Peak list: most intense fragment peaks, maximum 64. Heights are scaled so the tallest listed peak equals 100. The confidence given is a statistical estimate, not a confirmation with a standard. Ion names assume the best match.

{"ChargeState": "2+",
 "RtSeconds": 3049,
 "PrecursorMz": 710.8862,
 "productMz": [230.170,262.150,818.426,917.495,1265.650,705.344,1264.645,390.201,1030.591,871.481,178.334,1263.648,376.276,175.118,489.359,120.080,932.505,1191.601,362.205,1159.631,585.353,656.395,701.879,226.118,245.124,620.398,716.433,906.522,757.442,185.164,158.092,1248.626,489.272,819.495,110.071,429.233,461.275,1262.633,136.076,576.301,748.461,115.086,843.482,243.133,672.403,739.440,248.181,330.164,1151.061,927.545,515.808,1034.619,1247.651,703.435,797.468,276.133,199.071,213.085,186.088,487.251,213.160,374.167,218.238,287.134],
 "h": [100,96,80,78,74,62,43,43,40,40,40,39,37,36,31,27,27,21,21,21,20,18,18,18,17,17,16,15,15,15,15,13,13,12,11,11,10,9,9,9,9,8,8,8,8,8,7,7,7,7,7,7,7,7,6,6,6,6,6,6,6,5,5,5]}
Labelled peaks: [(230.170, "whole tag"), (262.150, "y2"), (818.426, "b5"), (917.495, "b6"), (705.344, "b4"), (390.201, "b1"), (1030.591, "b7"), (175.118, "y1"), (932.505, "y8"), (362.205, "a1"), (1159.631, "b8"), (701.879, "precursor-H2O++"), (245.124, "y2-NH3"), (716.433, "y6"), (185.164, "int. LV-CO"), (158.092, "y1-NH3"), (489.272, "b2"), (429.233, "int. VSEL"), (461.275, "a2"), (576.301, "b3"), (243.133, "int. EL"), (330.164, "int. SEL"), (487.251, "y4-NH3"), (213.160, "int. LV"), (374.167, "y3-NH3")]
Assignment: [TMT6plex]-C[Carbamidomethyl]VSELVIESR (99%)
PTMs: a TMT 6/10/11-plex tag on the N-terminus and carbamidomethylation on C1
Calculated mass: 1419.7595 Da
From protein: Nuclear pore complex protein Nup93 (NUP93, Q8N1F7)
Protein's organism: Homo sapiens

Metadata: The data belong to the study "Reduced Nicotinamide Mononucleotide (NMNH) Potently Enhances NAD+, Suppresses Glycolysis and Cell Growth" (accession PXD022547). The sample is from Homo sapiens. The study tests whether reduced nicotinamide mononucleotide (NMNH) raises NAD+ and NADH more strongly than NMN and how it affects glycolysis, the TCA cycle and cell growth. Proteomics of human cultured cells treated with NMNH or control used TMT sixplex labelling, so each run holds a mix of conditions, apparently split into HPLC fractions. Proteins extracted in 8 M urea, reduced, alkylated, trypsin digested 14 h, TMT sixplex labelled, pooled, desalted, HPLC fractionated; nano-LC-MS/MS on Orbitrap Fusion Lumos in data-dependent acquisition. Recorded for this sample: material: cultured cells. For digestion, trypsin was used. The instrument was Orbitrap Fusion Lumos, and the fragmentation method was HCD.